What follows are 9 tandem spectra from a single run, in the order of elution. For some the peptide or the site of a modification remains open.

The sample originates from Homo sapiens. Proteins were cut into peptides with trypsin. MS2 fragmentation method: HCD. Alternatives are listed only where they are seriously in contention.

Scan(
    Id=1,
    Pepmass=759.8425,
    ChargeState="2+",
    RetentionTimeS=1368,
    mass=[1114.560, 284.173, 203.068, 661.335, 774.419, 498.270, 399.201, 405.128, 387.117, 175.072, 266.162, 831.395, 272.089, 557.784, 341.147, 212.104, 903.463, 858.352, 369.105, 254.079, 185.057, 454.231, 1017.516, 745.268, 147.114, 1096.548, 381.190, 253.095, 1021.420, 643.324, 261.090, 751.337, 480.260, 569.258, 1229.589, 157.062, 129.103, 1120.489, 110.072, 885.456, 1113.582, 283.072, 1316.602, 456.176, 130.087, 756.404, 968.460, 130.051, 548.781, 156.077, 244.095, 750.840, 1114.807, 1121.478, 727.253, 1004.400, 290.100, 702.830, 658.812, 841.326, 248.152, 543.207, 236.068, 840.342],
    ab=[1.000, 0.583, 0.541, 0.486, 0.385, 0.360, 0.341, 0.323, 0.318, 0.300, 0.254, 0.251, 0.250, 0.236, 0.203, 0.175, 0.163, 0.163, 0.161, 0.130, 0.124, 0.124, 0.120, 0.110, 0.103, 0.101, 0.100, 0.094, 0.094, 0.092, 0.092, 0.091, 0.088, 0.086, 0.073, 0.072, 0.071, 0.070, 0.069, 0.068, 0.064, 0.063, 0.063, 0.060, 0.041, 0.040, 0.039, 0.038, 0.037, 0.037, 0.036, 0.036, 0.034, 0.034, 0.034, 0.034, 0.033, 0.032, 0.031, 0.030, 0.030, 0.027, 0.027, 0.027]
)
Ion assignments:
110.072 H immonium
129.103 y1-H2O+
130.087 y1-NH3+
147.114 y1+
175.072 a2+
185.057 b2-H2O+
203.068 b2+
212.104 internal PN
244.095 internal NE
253.095 internal N[Deamidated]H
266.162 y2-H2O+
272.089 b3-H2O+
284.173 y2+
290.100 b3+
341.147 internal PNE
381.190 y3-H2O+
387.117 b4-H2O+
399.201 y3+
405.128 b4+
454.231 internal PNEL
456.176 internal DPNE
480.260 y4-H2O+
498.270 y4+
548.781 y9-H2O++
557.784 y9++
658.812 y11++
661.335 y5+
727.253 b7-H2O+
745.268 b7+
750.840 prec-H2O++
751.337 prec-NH3++
774.419 y6+
840.342 b8-H2O+
841.326 b8-NH3+
858.352 b8+
885.456 y7-H2O+
903.463 y7+
1004.400 b9-NH3+
1021.420 b9+
1096.548 y9-H2O+
1114.560 y9+
1120.489 b10+
1229.589 y10+
Best candidate: DSSDPNELYVN[Deamidated]HK
Posterior probability: 99%
Modified residues: deamidation on N11
Elemental formula: C64H95N17O26
Calculated mass: 1517.6634 Da

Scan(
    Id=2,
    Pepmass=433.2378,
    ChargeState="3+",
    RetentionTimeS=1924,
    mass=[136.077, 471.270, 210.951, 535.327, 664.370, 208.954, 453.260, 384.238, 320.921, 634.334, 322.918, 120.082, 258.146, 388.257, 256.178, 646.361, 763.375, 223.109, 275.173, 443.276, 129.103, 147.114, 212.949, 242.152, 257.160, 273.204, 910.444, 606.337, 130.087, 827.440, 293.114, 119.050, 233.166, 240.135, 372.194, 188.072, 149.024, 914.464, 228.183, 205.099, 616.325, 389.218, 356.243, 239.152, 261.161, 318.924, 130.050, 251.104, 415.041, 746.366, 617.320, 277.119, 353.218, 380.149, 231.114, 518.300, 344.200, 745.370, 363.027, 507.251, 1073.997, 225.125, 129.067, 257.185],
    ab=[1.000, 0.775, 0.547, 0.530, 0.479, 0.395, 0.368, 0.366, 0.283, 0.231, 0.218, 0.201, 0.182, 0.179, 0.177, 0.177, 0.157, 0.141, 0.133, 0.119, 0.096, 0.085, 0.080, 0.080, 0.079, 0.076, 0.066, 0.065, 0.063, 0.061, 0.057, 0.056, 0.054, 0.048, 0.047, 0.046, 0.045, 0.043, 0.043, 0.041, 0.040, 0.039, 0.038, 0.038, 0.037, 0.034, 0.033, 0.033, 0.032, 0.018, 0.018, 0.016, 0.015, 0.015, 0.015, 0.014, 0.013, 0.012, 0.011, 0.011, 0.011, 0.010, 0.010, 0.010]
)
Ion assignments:
120.082 F immonium
129.103 y1-H2O+
130.087 y1-NH3+
136.077 Y immonium
147.114 y1+
223.109 internal SY-CO
228.183 a2+
233.166 internal FL-CO
239.152 b2-NH3+
242.152 internal LQ
251.104 internal SY
256.178 b2+
257.160 y2-H2O+
258.146 y2-NH3+
261.161 internal FL
275.173 y2+
277.119 internal EF
293.114 internal YE
356.243 a3+
380.149 internal SYE
384.238 b3+
388.257 y3+
389.218 internal FLQ
443.276 a4+
453.260 b4-H2O+
471.270 b4+
518.300 y4-NH3+
535.327 y4+
606.337 a5+
616.325 b5-H2O+
634.334 b5+
646.361 y5-H2O+
664.370 y5+
745.370 b6-H2O+
763.375 b6+
827.440 y6+
910.444 b7+
914.464 y7+
Best candidate: RVQSYEFLQK
Posterior probability: 99%
Modified residues: none
Elemental formula: C59H92N16O17
Calculated mass: 1296.6826 Da

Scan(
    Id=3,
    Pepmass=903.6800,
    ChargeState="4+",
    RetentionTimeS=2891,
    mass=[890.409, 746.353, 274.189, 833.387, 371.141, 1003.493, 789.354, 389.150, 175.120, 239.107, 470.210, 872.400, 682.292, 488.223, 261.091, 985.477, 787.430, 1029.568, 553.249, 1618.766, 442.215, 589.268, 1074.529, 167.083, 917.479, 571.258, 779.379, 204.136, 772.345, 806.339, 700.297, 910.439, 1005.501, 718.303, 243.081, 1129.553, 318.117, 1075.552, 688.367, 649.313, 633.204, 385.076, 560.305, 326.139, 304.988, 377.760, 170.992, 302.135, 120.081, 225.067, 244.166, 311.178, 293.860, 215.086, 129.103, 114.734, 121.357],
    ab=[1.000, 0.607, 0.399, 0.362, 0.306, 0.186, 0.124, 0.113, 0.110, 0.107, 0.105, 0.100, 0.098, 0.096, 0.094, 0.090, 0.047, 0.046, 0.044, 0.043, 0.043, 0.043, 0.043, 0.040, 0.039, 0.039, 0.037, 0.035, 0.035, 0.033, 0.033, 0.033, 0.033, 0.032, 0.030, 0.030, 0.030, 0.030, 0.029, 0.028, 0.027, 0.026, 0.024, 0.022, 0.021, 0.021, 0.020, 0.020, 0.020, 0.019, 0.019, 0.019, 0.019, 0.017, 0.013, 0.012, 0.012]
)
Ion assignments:
175.120 y1+
243.081 b2-H2O+
261.091 b2+
274.189 y2+
302.135 internal TEA
371.141 b3-H2O+
389.150 b3+
470.210 b4-H2O+
488.223 b4+
571.258 b5-H2O+
589.268 b5+
700.297 b6-H2O+
746.353 y6+
789.354 b7+
833.387 y7+
872.400 y8-H2O+
890.409 y8+
985.477 b9+
1003.493 y9+
1074.529 y10+
Best candidate: EMQVTEAPVTQEAVNGHGALEVDMALGSPEMDVR with an M+1 precursor
Posterior probability: 75%
Close rivals: EMQVTEAPVTQEAVN[Deamidated]GHGALEVDMALGSPEMDVR (10%)

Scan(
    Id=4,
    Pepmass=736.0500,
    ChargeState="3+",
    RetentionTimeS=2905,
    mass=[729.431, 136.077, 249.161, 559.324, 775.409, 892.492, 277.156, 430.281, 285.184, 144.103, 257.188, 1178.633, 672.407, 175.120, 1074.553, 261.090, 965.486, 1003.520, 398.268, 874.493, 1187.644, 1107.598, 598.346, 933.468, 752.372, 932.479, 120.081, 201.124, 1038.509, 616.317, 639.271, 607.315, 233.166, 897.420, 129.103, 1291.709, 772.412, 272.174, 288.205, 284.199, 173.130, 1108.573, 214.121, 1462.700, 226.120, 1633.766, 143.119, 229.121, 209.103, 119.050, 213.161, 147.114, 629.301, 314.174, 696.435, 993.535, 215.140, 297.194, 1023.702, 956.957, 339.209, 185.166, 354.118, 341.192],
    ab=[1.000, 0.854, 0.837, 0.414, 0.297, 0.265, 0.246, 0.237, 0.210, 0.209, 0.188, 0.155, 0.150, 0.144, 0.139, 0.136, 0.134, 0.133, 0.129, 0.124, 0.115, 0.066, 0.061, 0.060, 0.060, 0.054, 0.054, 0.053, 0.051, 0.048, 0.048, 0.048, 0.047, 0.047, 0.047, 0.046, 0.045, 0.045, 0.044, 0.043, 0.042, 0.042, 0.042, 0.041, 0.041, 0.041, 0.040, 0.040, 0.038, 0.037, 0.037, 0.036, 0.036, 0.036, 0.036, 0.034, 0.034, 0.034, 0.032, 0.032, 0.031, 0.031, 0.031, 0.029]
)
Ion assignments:
136.077 Y immonium
175.120 y1+
201.124 internal DI-CO
209.103 internal HA
229.121 internal DI
249.161 a2+
277.156 b2+
288.205 y2+
314.174 internal IEA
430.281 y4+
559.324 y5+
672.407 y6+
729.431 y7+
874.493 y8-H2O+
892.492 y8+
897.420 b8-H2O+
965.486 y18++
993.535 y9+
1038.509 y19-NH3++
1107.598 y10+
1178.633 y11+
1291.709 y12+
Best candidate: LYSN[Deamidated]DIHAIANTYGIEAALR
Posterior probability: 85%
Close rivals: LYSNDIHAIANTYGIEAALR with an M+1 precursor (15%)
Either deamidation, or the instrument picked a heavier isotope.
Modified residues: deamidation on N4
Elemental formula: C98H152N26O32
Calculated mass: 2205.1066 Da

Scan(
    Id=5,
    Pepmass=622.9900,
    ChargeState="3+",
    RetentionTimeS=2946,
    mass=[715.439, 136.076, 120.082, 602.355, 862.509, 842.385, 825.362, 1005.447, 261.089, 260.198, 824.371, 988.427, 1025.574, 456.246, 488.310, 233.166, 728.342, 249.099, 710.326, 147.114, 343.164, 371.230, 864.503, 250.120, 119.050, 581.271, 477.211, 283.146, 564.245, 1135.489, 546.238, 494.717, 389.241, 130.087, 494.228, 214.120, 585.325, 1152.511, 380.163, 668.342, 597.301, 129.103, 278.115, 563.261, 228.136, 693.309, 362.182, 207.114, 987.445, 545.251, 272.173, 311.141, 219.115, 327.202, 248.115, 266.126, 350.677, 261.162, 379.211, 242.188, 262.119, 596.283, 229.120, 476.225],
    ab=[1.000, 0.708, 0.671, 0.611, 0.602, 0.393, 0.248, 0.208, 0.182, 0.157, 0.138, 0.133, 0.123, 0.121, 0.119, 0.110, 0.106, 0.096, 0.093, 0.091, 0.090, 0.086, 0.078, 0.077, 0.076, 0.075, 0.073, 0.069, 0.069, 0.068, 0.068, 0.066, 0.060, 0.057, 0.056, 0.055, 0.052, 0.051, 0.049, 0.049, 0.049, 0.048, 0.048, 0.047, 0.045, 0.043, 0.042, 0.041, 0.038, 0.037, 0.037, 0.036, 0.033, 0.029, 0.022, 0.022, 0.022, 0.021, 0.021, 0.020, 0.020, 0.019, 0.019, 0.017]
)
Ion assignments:
120.082 F immonium
129.103 y1-H2O+
130.087 y1-NH3+
136.076 Y immonium
147.114 y1+
214.120 internal NV
228.136 internal IN
229.120 internal ID
233.166 internal FI-CO
242.188 y2-H2O+
248.115 b2-H2O+
249.099 b2-NH3+
250.120 internal NY-CO
260.198 y2+
261.162 internal FI
262.119 internal FN
266.126 b2+
278.115 internal NY
283.146 internal YF-CO
311.141 internal YF
327.202 internal INV
343.164 internal NVE
362.182 b3-NH3+
371.230 y3-H2O+
379.211 b3+
389.241 y3+
456.246 internal INVE
476.225 b4-H2O+
477.211 b4-NH3+
488.310 y4+
494.228 b8-H2O++
494.717 b8-NH3++
563.261 b5-H2O+
564.245 b5-NH3+
581.271 b5+
585.325 y5-NH3+
602.355 y5+
710.326 b6-H2O+
715.439 y6+
728.342 b6+
824.371 b7-H2O+
825.362 b7-NH3+
842.385 b7+
862.509 y7+
987.445 b8-H2O+
988.427 b8-NH3+
1005.447 b8+
1025.574 y8+
1135.489 b9-NH3+
1152.511 b9+
Best candidate: QHIDSFNYFINVEIK
Posterior probability: 99%
Modified residues: none
Elemental formula: C87H127N21O25
Calculated mass: 1865.9312 Da

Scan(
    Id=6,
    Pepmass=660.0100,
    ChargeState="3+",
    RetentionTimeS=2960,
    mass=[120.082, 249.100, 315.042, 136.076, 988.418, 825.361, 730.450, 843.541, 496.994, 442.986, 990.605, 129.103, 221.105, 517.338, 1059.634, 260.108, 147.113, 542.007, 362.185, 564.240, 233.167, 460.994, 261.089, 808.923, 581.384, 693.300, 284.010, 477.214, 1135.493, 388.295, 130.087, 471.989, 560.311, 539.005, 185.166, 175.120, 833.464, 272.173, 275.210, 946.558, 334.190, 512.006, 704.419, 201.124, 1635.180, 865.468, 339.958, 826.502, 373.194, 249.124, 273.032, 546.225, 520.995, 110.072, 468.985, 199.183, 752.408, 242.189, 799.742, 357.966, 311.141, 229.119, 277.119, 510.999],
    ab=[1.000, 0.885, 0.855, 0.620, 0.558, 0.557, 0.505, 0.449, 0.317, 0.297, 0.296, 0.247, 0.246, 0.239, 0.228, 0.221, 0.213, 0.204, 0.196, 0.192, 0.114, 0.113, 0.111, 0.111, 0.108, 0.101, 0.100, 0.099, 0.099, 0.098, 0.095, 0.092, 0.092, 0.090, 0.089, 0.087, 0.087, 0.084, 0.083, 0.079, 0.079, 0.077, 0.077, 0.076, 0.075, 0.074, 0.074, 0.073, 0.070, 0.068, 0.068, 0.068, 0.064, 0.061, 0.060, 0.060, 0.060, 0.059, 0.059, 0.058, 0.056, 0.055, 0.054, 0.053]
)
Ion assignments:
110.072 H immonium
120.082 F immonium
129.103 y1-H2O+
130.087 y1-NH3+
136.076 Y immonium
147.113 y1+
201.124 internal ID-CO
221.105 a2+
229.119 internal ID
242.189 internal IK
249.100 b2+
275.210 y2+
311.141 internal YF
334.190 a3+
362.185 b3+
388.295 y3+
477.214 b4+
517.338 y4+
564.240 b5+
693.300 b6-H2O+
730.450 y6+
808.923 y13++
825.361 b7+
826.502 y7-NH3+
843.541 y7+
865.468 y14++
988.418 b8+
990.605 y8+
1135.493 b9+
Best candidate: [Gln->pyro-Glu]-QHIDSFNYFINVEIKK
Posterior probability: 99%
Modified residues: cyclisation to pyroglutamate on the N-terminus
Elemental formula: C93H136N22O26
Calculated mass: 1976.9996 Da

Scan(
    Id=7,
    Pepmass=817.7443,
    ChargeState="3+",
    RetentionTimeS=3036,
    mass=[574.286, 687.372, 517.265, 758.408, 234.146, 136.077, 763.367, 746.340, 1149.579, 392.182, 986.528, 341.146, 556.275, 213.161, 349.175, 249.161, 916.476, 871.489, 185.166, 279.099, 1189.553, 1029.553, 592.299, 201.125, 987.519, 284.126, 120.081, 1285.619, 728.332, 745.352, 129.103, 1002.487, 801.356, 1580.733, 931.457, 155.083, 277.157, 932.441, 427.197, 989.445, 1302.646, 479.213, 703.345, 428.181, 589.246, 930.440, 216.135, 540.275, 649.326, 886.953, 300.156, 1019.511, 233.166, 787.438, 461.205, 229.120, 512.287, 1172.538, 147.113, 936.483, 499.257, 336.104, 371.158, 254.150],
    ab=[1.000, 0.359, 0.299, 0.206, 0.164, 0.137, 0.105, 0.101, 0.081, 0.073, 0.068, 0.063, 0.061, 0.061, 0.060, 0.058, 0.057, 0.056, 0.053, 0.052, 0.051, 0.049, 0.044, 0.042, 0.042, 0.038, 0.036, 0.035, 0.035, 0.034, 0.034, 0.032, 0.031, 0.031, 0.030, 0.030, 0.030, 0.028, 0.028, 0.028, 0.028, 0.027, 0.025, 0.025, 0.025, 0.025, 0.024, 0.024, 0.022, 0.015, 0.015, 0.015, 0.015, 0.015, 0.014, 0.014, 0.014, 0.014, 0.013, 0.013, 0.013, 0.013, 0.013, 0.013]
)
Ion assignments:
129.103 y1-H2O+
136.077 Y immonium
147.113 y1+
155.083 internal GP
201.125 internal SL
216.135 y2-H2O+
229.120 internal LD
234.146 y2+
249.161 a2+
277.157 b2+
279.099 internal YD
284.126 internal PAD
300.156 internal DLA
341.146 internal GPAD
349.175 y3+
371.158 internal PADS
392.182 b3+
427.197 internal PSANG
461.205 b4-H2O+
479.213 b4+
499.257 y5-H2O+
517.265 y5+
556.275 y6-H2O+
574.286 y6+
592.299 b5+
649.326 b6+
687.372 y7+
745.352 b7-H2O+
746.340 b7-NH3+
758.408 y8+
763.367 b7+
871.489 y9+
930.440 b9-NH3+
986.528 y10+
1149.579 y11+
1172.538 b12-NH3+
1189.553 b12+
1285.619 b13-NH3+
1302.646 b13+
1580.733 b15+
Best candidate: YLDSLGNPSANGLYDLALGPADSK
Posterior probability: 99%
Modified residues: none
Elemental formula: C108H167N27O38
Calculated mass: 2450.1965 Da

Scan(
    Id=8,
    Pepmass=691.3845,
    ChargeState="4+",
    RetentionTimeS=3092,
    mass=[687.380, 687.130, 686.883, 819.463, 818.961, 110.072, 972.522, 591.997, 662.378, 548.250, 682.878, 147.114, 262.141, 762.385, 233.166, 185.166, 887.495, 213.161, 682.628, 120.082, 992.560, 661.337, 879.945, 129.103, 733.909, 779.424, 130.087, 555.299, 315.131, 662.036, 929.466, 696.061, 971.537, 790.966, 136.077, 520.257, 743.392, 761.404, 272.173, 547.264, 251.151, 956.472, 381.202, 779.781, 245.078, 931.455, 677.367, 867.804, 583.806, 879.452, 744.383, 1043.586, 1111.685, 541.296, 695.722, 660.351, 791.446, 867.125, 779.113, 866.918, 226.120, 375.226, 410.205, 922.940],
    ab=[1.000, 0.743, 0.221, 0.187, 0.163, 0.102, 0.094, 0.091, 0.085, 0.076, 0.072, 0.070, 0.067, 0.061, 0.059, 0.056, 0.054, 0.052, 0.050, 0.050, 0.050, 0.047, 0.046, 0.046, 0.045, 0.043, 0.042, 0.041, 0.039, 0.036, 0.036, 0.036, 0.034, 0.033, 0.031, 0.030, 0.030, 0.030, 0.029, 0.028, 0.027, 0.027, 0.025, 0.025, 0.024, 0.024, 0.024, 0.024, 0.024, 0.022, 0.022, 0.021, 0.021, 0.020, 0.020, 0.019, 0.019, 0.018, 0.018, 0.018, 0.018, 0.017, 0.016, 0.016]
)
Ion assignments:
110.072 H immonium
120.082 F immonium
129.103 y1-H2O+
130.087 y1-NH3+
136.077 Y immonium
147.114 y1+
251.151 internal LH
262.141 y2+
315.131 b3+
375.226 y3+
381.202 b7-H2O++
410.205 b4-H2O+
547.264 b5-H2O+
548.250 b5-NH3+
555.299 b10-NH3++
583.806 b11-NH3++
591.997 y15+++
660.351 b6-H2O+
661.337 b6-NH3+
662.036 y17+++
677.367 y11++
686.883 prec-H2O++++
687.130 prec-NH3++++
687.380 prec-NH3++++ iso1
695.722 y18+++
696.061 y18+++ iso1
733.909 y12++
761.404 b7-H2O+
762.385 b7-NH3+
779.113 y20+++
818.961 y14++
819.463 y14++ iso1
887.495 y15++
956.472 y8+
971.537 b9-H2O+
972.522 b9-NH3+
992.560 y17++
Best candidate: QGELHLTPLHGILQLRPSFSYLDK
Posterior probability: 99%
Modified residues: none
Elemental formula: C127H200N34O35
Calculated mass: 2761.4915 Da

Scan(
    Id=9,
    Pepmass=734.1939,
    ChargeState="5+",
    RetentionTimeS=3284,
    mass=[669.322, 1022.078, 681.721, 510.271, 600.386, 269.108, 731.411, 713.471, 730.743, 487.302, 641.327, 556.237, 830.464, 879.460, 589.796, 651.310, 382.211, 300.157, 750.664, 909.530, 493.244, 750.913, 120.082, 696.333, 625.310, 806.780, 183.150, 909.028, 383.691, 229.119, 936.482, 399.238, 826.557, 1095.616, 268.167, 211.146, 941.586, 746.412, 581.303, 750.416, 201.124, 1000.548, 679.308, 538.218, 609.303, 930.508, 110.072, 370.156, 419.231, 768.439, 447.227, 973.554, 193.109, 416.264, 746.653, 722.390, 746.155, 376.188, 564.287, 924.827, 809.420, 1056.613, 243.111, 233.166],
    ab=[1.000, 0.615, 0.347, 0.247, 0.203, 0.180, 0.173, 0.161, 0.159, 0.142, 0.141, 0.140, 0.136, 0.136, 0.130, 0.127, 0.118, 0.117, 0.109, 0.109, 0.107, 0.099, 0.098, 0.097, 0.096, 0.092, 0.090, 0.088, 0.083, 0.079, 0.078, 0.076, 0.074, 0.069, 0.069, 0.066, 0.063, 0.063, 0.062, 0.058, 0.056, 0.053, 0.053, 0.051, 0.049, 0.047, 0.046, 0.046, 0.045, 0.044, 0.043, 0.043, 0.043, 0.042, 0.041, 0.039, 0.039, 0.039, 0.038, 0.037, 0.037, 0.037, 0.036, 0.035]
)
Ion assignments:
110.072 H immonium
120.082 F immonium
183.150 internal IP-CO
201.124 internal DL-CO
211.146 internal IP
229.119 internal DL
243.111 internal NQ
268.167 internal PLG
269.108 b2+
300.157 internal ADL
370.156 b3+
376.188 internal DLF
382.211 internal PLGN
383.691 b6++
399.238 y3-NH3+
416.264 y3+
447.227 internal ADLF
487.302 y4+
510.271 internal PLGNQ
556.237 b4+
589.796 b10++
600.386 y5+
625.310 b11++
641.327 a5+
651.310 b5-H2O+
669.322 b5+
681.721 y18+++
713.471 y6+
730.743 y19+++
768.439 y20+++
806.780 y21+++
826.557 y7+
830.464 y22+++
879.460 b7+
909.028 y16++
909.530 y16++ iso1
936.482 b8+
941.586 y8+
973.554 y17++
1022.078 y18++
1056.613 y9+
1095.616 y19++
Best candidate: HMTWIPLGNQADLFPEGTIRPVHDDILIAQLR
Posterior probability: 99%
Modified residues: none
Elemental formula: C166H260N46O46S
Calculated mass: 3665.9141 Da